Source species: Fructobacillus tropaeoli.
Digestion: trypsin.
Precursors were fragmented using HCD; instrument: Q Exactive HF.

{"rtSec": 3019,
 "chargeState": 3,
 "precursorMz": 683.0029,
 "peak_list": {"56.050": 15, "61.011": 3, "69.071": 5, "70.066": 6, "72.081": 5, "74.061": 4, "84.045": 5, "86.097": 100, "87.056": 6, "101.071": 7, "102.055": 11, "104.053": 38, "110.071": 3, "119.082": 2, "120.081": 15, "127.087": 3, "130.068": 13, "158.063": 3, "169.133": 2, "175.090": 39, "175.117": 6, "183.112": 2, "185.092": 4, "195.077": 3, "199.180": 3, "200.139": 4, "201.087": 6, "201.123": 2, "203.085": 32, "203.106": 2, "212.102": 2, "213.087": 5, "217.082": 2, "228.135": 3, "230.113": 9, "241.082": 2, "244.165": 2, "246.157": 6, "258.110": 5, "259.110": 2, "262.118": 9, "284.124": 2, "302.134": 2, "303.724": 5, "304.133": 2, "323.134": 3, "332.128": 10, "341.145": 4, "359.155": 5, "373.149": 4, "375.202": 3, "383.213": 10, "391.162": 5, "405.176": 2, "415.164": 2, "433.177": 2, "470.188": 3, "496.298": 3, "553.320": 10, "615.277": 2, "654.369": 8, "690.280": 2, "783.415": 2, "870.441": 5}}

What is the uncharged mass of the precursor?
The neutral mass is 2045.987 Da, from (m/z − 1.00728) × 3.

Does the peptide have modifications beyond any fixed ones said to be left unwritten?
None to report.

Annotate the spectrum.
175.117 y1 | 246.157 y2 | 383.213 y3 | 496.298 y4 | 553.320 y5 | 654.369 y6 | 783.415 y7 | 870.441 y8 | 203.085 b2 | 332.128 b3 | 433.177 b4 | 690.280 b6 | 415.164 b4-H2O | 175.090 a2 | 304.133 a3 | 183.112 internal IS-H2O | 200.139 internal NI-CO | 201.087 internal AE | 201.123 internal IS | 212.102 internal TQ-H2O | 217.082 internal SE | 228.135 internal NI | 230.113 internal TQ | 258.110 internal QE | 262.118 internal FN | 284.124 internal AET-H2O | 302.134 internal AET | 341.145 internal ETQ-H2O | 359.155 internal ETQ | 373.149 internal EFN-H2O | 375.202 internal FNI | 391.162 internal EFN | 405.176 internal QEF | 74.061 imm. T | 84.045 imm. E-H2O | 86.097 imm. L/I | 87.056 imm. N | 101.071 imm. Q | 102.055 imm. E | 104.053 imm. M | 110.071 imm. H | 120.081 imm. F

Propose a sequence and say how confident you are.
#1 MAETQEFNIISETGIHAR, very strong, 99%